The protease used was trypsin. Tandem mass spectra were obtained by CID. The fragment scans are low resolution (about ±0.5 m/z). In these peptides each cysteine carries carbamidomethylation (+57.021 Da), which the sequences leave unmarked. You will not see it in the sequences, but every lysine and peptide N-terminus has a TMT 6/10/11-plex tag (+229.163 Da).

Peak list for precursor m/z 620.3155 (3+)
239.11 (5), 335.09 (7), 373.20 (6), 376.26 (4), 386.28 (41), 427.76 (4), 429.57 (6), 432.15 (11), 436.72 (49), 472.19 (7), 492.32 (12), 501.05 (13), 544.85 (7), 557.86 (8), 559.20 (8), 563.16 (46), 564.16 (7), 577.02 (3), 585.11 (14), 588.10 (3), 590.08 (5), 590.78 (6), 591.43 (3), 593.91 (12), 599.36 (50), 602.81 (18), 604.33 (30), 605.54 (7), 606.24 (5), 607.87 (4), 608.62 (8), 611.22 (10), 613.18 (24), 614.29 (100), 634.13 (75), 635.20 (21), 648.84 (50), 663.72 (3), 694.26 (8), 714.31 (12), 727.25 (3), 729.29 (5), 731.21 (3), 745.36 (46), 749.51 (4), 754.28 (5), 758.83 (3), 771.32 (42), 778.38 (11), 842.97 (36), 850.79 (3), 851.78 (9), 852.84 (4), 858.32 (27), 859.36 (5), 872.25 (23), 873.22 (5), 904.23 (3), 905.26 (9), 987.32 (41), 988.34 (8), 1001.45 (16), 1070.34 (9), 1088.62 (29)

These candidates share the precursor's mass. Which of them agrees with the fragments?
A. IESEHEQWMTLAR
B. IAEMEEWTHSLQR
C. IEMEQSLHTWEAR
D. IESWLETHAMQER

Answer: D
b and y ions matched to peaks: 8 for A, 2 for B, 6 for C and 23 for D.

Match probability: 0.99
Peak annotations:
| m/z | ion |
|---|---|
| 386.28 | y_6++ |
| 432.15 | y_3 |
| 436.72 | y_7++ |
| 472.19 | b_2 |
| 492.32 | y_8-H2O++ |
| 501.05 | y_8++ |
| 544.85 | b_7++ |
| 557.86 | y_9++ |
| 559.20 | b_3 |
| 563.16 | y_4 |
| 564.16 | y_4 13C |
| 604.33 | b_8-H2O++ |
| 613.18 | b_8++ |
| 614.29 | p-H2O+++ |
| 634.13 | y_5 |
| 635.20 | y_5 13C |
| 648.84 | b_9++ |
| 694.26 | y_11++ |
| 714.31 | b_10++ |
| 727.25 | b_4-H2O |
| 745.36 | b_4 |
| 754.28 | y_6-NH3 |
| 758.83 | y_12++ |
| 771.32 | y_6 |
| 778.38 | b_11++ |
| 842.97 | b_12++ |
| 858.32 | b_5 |
| 859.36 | b_5 13C |
| 872.25 | y_7 |
| 873.22 | y_7 13C |
| 987.32 | b_6 |
| 988.34 | b_6 13C |
| 1001.45 | y_8 |
| 1088.62 | b_7 |